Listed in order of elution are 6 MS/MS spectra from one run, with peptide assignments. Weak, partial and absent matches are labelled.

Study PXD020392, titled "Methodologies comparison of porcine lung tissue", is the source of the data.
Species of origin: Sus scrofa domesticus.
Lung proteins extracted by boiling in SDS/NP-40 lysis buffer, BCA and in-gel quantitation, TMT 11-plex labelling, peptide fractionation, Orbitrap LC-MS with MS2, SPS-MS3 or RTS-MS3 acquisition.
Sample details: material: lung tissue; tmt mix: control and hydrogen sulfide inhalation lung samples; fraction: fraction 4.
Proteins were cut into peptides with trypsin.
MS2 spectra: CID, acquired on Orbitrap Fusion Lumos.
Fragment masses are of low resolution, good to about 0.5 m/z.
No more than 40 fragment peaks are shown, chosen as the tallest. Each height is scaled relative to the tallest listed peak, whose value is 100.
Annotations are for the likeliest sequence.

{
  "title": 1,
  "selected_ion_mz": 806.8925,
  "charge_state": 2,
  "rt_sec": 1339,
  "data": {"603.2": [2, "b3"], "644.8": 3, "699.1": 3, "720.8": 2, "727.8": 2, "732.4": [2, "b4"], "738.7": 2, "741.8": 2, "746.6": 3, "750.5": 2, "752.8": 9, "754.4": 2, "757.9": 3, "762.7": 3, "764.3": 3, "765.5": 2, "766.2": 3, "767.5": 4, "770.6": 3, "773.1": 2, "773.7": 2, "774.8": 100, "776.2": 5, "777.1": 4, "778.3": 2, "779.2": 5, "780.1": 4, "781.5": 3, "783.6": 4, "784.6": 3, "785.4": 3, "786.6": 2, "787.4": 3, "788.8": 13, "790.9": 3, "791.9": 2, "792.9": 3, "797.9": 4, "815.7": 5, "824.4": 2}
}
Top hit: [TMT6plex]-DEEEETQM[Oxidation]K[TMT6plex] 90%
Precursor mass error: +0.1 ppm
Order not fixed by the main ion series: D1-E3, E5-K9

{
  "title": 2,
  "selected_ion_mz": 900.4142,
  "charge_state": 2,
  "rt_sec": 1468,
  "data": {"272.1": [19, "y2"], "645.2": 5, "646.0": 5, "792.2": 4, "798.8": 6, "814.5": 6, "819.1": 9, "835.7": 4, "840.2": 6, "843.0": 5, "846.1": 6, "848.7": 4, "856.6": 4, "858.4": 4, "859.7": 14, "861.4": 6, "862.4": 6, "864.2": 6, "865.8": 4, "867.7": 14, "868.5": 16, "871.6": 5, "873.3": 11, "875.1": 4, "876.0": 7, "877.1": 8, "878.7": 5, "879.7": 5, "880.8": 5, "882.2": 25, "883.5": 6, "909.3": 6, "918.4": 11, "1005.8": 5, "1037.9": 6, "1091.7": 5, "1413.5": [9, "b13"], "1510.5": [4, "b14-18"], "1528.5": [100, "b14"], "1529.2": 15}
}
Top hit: [TMT6plex]-EGPSSPEAAGGEDDPR 60%

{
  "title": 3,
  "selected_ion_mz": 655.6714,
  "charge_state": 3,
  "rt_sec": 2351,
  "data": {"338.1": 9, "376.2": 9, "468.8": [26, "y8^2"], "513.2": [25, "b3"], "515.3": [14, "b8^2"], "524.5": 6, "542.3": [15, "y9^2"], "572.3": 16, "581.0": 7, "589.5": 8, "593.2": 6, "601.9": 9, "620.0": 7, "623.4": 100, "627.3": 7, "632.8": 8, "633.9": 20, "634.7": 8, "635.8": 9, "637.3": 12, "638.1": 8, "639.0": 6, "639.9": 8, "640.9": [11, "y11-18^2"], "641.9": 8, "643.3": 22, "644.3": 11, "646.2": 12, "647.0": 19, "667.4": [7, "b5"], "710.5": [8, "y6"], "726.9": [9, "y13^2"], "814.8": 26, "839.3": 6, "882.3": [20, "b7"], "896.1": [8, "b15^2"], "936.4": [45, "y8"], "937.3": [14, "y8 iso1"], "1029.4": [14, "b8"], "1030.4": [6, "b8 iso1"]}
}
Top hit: [TMT6plex]-GPEPGSQFPEGEHVIR 99%
Precursor mass error: -1.6 ppm
Species: Sus scrofa
Order not fixed by the main ion series: G1-E3, P4-G5, S6-Q7, P9-E10, G11-I15

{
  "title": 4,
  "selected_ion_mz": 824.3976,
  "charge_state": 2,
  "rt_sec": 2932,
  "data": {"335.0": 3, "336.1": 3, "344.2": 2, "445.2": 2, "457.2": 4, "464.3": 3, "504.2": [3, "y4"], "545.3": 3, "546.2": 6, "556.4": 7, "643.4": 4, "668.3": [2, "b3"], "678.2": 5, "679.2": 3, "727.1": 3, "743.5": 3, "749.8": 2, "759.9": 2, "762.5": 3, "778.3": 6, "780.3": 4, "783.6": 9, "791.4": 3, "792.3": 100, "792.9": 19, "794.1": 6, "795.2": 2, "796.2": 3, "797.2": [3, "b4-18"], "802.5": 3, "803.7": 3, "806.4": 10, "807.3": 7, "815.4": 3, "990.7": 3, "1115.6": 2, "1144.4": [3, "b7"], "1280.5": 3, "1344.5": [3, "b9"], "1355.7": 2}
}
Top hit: [TMT6plex]-YFQM[Oxidation]SLEAEER 90%
Precursor mass error: -0.4 ppm
Order not fixed by the main ion series: Y1-Q3, M4-E7, A8-E9, E10-R11

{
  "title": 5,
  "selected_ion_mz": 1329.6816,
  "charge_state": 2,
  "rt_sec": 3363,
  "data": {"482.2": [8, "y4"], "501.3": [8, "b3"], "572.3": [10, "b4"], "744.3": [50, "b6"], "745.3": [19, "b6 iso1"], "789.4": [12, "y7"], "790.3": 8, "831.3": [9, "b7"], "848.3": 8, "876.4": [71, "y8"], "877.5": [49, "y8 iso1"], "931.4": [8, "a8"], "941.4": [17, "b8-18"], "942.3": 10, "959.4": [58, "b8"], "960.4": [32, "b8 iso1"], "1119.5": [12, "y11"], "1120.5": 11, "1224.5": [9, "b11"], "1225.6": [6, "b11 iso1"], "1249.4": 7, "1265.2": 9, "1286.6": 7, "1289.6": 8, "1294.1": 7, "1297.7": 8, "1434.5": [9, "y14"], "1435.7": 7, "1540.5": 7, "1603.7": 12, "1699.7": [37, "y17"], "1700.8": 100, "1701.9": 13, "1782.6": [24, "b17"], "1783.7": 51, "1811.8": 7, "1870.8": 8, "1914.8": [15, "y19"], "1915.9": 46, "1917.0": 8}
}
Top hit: [TMT6plex]-AEAAGDSQPPAVSEGADSPPLPPLR 90%
Precursor mass error: -0.5 ppm
Order not fixed by the main ion series: A1-A3, G5-D6, P9-A11, V12-E14, G15-D17, P19-L21, P22-R25

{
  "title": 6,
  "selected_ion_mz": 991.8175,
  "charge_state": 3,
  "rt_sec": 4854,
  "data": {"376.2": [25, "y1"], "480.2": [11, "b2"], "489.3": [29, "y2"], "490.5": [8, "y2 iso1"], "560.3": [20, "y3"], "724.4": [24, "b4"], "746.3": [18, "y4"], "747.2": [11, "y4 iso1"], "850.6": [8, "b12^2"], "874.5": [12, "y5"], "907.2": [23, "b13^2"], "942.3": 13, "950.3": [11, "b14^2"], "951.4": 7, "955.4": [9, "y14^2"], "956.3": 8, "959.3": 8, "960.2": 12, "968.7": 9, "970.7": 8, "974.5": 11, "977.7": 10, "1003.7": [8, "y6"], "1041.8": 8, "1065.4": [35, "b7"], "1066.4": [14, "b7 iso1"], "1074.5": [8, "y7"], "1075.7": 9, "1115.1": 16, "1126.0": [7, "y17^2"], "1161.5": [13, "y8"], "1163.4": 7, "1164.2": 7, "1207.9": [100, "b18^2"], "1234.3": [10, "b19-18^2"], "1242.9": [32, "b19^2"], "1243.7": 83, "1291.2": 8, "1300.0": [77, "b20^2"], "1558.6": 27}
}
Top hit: [TMT6plex]-SYPM[Oxidation]PDEPFC[Carbamidomethyl]TELSAEQWALK[TMT6plex] 99%
Precursor mass error: -1.2 ppm
Order not fixed by the main ion series: S1-Y2, P3-M4, P5-E7, P8-E12